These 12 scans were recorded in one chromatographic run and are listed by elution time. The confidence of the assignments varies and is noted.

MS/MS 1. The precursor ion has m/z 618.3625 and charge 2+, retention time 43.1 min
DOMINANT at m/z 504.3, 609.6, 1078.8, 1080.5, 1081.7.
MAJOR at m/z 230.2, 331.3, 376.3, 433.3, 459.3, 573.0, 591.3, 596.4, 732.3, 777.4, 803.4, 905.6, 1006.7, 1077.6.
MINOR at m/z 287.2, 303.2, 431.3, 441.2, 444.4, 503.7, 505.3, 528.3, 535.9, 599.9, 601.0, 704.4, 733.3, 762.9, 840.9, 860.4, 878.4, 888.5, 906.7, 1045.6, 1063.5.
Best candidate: [+229.1629]-TQC[+57.0215]LAGK[+229.1629] (confidence 0.98)
Calculated monoisotopic mass: 1234.7109 Da
Intensity explained: 51%
Protein: Immunoglobulin heavy constant alpha 1 (IGHA1, P01876)
Specificity: one end was not made by the enzyme
Residues the ladder does not order: C3-L4
Peak identities:
  303.2 a1
  331.3 b1
  376.3 y1
  431.3 a2
  433.3 y2
  441.2 b2-H2O
  459.3 b2
  504.3 y3
  505.3 y3 13C
  591.3 a3
  609.6 p-H2O^2+
  704.4 a4
  732.3 b4
  733.3 b4 13C
  777.4 y5
  803.4 b5
  860.4 b6
  888.5 y6-NH3
  905.6 y6
  906.7 y6 13C

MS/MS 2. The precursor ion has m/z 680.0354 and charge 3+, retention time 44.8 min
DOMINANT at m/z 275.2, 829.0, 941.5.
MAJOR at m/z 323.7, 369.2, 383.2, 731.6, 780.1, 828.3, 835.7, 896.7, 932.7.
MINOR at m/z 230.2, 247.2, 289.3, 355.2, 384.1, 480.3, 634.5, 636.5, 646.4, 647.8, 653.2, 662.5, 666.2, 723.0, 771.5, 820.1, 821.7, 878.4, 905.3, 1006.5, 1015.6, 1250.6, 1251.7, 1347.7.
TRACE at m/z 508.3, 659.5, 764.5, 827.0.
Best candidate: [+229.1629]-H[+15.9949]PPPPPFQNQQRPPR (confidence 0.75)
Peak identities:
  289.3 b3^2+
  355.2 a1
  369.2 y3
  383.2 b1
  384.1 b1 13C
  480.3 b2
  634.5 y10^2+
  636.5 y5-NH3
  646.4 a4
  653.2 y5
  731.6 y12^2+
  780.1 y13^2+
  820.1 y14-NH3^2+
  828.3 y14^2+
  835.7 b12^2+
  878.4 y7-NH3
  932.7 b14^2+
  1006.5 y8-NH3
  1015.6 b7
  1250.6 y10-NH3
  1251.7 y10-NH3 13C
  1347.7 y11-NH3

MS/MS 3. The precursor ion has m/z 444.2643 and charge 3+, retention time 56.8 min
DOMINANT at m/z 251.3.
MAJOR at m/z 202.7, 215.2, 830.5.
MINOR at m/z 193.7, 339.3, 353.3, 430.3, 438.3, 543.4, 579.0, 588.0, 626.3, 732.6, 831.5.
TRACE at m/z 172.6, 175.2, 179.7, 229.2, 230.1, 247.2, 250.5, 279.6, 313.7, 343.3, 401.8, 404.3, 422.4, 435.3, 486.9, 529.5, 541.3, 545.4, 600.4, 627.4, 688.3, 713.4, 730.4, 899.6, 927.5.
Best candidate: [+229.1629]-RN[+0.9840]GFPVALAR (confidence 0.98)
Calculated monoisotopic mass: 1329.7720 Da
Intensity explained: 68%
Protein: Myeloperoxidase (MPO, P05164)
Residues the ladder does not order: G3-F4
Peak identities:
  175.2 y1
  193.7 b1^2+
  229.2 y2-NH3
  251.3 b2^2+
  313.7 y6^2+
  353.3 b4^2+
  401.8 b5^2+
  430.3 y4
  438.3 p-H2O^3+
  486.9 b7^2+
  529.5 y5
  543.4 b8^2+
  579.0 b9^2+
  626.3 y6
  627.4 y6 13C
  688.3 b4-NH3
  830.5 y8
  831.5 y8 13C

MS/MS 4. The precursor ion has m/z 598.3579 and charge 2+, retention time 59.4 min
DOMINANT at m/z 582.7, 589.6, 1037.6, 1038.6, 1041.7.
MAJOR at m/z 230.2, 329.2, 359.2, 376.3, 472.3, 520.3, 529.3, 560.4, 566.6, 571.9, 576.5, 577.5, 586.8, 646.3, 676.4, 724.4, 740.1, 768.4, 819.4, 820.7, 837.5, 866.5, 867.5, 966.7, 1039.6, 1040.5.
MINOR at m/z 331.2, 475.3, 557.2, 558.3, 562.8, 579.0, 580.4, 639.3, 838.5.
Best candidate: [+229.1629]-EIGFGSK[+229.1629] (confidence 0.95)
Calculated monoisotopic mass: 1194.7014 Da
Intensity explained: 30%
Specificity: one end was not made by the enzyme
Residues the ladder does not order: G5-S6
Peak identities:
  331.2 a1
  359.2 b1
  376.3 y1
  472.3 b2
  520.3 y3
  529.3 b3
  589.6 p-H2O^2+
  676.4 b4
  724.4 y5
  819.4 y6-H2O
  837.5 y6
  838.5 y6 13C

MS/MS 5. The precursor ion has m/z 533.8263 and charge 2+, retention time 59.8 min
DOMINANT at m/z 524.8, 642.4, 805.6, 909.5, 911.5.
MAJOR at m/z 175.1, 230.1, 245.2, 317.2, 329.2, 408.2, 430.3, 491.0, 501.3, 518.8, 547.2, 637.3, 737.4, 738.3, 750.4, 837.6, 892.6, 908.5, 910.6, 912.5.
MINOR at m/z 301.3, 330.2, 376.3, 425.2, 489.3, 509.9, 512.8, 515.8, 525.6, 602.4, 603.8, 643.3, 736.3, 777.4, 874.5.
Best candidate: [+229.1629]-SLVLYSR (confidence 0.98)
Calculated monoisotopic mass: 1065.6385 Da
Intensity explained: 49%
Protein: Vitamin D-binding protein (GC, P02774)
Specificity: one end was not made by the enzyme
Residues the ladder does not order: V3-L4
Peak identities:
  175.1 y1
  245.2 y2-NH3
  317.2 b1
  408.2 y3-NH3
  425.2 y3
  430.3 b2
  501.3 a3
  524.8 p-H2O^2+
  637.3 y5
  642.4 b4
  643.3 b4 13C
  750.4 y6
  777.4 a5
  805.6 b5
  874.5 b6-H2O
  892.6 b6

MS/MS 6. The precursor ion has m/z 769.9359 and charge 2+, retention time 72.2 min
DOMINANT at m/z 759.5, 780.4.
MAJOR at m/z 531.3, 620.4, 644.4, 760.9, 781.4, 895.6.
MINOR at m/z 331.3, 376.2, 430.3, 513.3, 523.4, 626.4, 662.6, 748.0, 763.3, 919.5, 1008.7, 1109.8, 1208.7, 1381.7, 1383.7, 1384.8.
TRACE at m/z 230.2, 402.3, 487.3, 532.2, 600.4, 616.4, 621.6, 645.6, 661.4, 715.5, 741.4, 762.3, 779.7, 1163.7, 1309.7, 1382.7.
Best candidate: [+229.1629]-TVTIN[+0.9840]C[+57.0215]PFK[+229.1629] (confidence 0.99)
Calculated monoisotopic mass: 1537.8580 Da
Intensity explained: 86%
Protein: Polymeric immunoglobulin receptor (PIGR, P01833)
Residues the ladder does not order: none
Peak identities:
  331.3 b1
  376.2 y1
  402.3 a2
  430.3 b2
  513.3 b3-H2O
  523.4 y2
  531.3 b3
  532.2 b3 13C
  616.4 a4
  620.4 y3
  626.4 b4-H2O
  644.4 b4
  645.6 b4 13C
  741.4 b5-H2O
  759.5 b5
  760.9 p-H2O^2+
  762.3 y4-H2O
  763.3 y4-NH3
  780.4 y4
  781.4 y4 13C
  895.6 y5
  919.5 b6
  1008.7 y6
  1163.7 b8
  1208.7 y8

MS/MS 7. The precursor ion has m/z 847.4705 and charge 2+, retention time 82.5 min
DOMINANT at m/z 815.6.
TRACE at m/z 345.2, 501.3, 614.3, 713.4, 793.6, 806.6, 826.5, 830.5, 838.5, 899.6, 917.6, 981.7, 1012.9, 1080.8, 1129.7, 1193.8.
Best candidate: [+229.1629]-N[+0.9840]GVLVSVLGTTTM[+15.9949]R (confidence 0.90)
Calculated monoisotopic mass: 1692.9283 Da
Intensity explained: 4%
Protein: Mucin-5B (MUC5B, Q9HC84)
Residues the ladder does not order: N1-L4, S6-V7, L8-R14
Peak identities:
  614.3 b4
  713.4 b5
  899.6 b7

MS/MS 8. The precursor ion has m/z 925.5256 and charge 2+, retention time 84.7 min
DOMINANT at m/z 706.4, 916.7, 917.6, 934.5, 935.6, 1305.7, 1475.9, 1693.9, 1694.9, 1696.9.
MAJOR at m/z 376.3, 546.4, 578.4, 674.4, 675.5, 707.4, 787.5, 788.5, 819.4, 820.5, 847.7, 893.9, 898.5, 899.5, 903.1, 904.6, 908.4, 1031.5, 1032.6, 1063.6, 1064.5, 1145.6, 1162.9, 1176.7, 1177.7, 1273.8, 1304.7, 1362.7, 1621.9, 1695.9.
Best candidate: [+229.1629]-GGSFQLN[+0.9840]ELQGLK[+229.1629] (confidence 0.99)
Calculated monoisotopic mass: 1849.0351 Da
Intensity explained: 32%
Protein: Lactotransferrin (LTF, P02788)
Residues the ladder does not order: G1-F4, G11-L12
Peak identities:
  376.3 y1
  546.4 y3
  578.4 b4
  674.4 y4
  706.4 b5
  707.4 b5 13C
  787.5 y5
  819.4 b6
  898.5 y6-H2O
  934.5 b7
  1031.5 y7
  1063.6 b8
  1176.7 b9
  1304.7 b10

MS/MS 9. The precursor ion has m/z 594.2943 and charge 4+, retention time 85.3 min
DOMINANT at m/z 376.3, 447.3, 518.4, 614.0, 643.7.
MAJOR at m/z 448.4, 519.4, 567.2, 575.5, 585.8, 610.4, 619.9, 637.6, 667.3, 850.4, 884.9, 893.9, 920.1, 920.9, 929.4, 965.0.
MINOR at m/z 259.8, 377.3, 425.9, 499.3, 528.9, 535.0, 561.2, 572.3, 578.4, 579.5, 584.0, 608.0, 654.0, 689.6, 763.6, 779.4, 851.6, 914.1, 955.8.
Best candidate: [+229.1629]-LYGSEAFATDFQDSAAAK[+229.1629] + an aluminium ion in place of three protons (+23.958 Da) (site open) (confidence 0.40)
Peak identities:
  259.8 y3^2+
  376.3 y1
  377.3 y1 13C
  425.9 b6^2+
  447.3 y2
  448.4 y2 13C
  499.3 b7^2+
  518.4 y3
  519.4 y3 13C
  572.3 y4-NH3
  585.8 b9^2+
  654.0 y10^2+
  689.6 y11^2+
  779.4 b5
  850.4 b6
  893.9 b14^2+
  920.1 b15-H2O^2+

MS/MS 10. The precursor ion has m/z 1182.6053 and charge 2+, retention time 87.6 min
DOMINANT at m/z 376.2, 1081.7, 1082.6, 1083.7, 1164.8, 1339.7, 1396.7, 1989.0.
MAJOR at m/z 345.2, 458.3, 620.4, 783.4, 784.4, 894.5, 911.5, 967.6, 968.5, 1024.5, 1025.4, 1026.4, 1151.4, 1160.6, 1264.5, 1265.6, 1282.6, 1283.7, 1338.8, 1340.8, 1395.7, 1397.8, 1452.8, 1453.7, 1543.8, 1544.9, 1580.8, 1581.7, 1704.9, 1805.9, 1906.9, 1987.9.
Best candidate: [+229.1629]-DITTC[+57.0215]FGGSLGIQ[+0.9840]YEDK[+229.1629] with an M+1 precursor (confidence 0.90)
Calculated monoisotopic mass: 2362.1768 Da
Intensity explained: 65%
Protein: Complement component C8 alpha chain (C8A, P07357)
Residues the ladder does not order: T3-C5, S9-L10, I12-Q13, E15-D16
Peak identities:
  345.2 b1
  376.2 y1
  458.3 b2
  620.4 y3
  783.4 y4
  894.5 y5-H2O
  967.6 b6
  1024.5 b7
  1025.4 y6
  1026.4 y6 13C
  1081.7 b8
  1082.6 y7
  1083.7 y7 13C
  1282.6 y9
  1283.7 y9 13C
  1338.8 b11
  1339.7 y10
  1340.8 y10 13C
  1396.7 y11
  1397.8 y11 13C
  1543.8 y12
  1544.9 y12 13C
  1580.8 b13
  1581.7 b13 13C
  1987.9 b16

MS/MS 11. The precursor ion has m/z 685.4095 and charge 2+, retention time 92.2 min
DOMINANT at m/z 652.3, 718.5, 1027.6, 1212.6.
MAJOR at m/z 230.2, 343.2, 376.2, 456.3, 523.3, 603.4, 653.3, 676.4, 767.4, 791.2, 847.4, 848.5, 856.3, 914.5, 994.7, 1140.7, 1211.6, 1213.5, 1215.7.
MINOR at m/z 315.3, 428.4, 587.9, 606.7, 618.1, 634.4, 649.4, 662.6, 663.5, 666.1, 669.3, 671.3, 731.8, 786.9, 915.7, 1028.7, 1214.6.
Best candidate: [+229.1629]-LLFDEFK[+229.1629] (confidence 0.99)
Calculated monoisotopic mass: 1368.8059 Da
Intensity explained: 65%
Protein: Pirin (PIR, O00625)
Specificity: one end was not made by the enzyme
Residues the ladder does not order: none
Peak identities:
  315.3 a1
  343.2 b1
  376.2 y1
  428.4 a2
  456.3 b2
  523.3 y2
  603.4 b3
  634.4 y3-H2O
  652.3 y3
  653.3 y3 13C
  676.4 p-H2O^2+
  718.5 b4
  767.4 y4
  847.4 b5
  848.5 b5 13C
  914.5 y5
  1027.6 y6
  1028.7 y6 13C

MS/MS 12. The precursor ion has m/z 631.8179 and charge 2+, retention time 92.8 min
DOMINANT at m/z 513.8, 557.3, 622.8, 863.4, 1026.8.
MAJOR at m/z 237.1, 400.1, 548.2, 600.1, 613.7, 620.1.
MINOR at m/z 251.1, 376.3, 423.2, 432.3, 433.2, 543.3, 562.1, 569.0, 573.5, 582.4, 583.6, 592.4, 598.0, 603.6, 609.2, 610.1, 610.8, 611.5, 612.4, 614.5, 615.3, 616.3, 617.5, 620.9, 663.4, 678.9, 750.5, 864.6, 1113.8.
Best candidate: [+229.1629]-NFATSLYSM (confidence 0.99)
Calculated monoisotopic mass: 1261.6216 Da
Intensity explained: 45%
Protein: Annexin A5 (ANXA5, P08758)
Specificity: one end was not made by the enzyme
Residues the ladder does not order: N1-T4
Peak identities:
  237.1 y2
  400.1 y3
  582.4 y5-H2O
  600.1 y5
  622.8 p-H2O^2+
  663.4 b4
  750.5 b5
  863.4 b6
  1026.8 b7
  1113.8 b8

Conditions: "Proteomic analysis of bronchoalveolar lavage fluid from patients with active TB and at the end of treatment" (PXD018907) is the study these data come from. Sample species: Homo sapiens. Recorded for this sample: material: bronchoalveolar lavage fluid supernatant; mixed groups: active TB pretreatment and end of treatment in one TMT set; extract: albumin and IgG depleted, C18 StageTip fractionated peptides; fraction: fraction 6. The peptides come from proteins digested with trypsin. These are CID spectra acquired on Orbitrap Fusion Lumos. Low-resolution MS/MS; allow 0.5 m/z on fragment masses.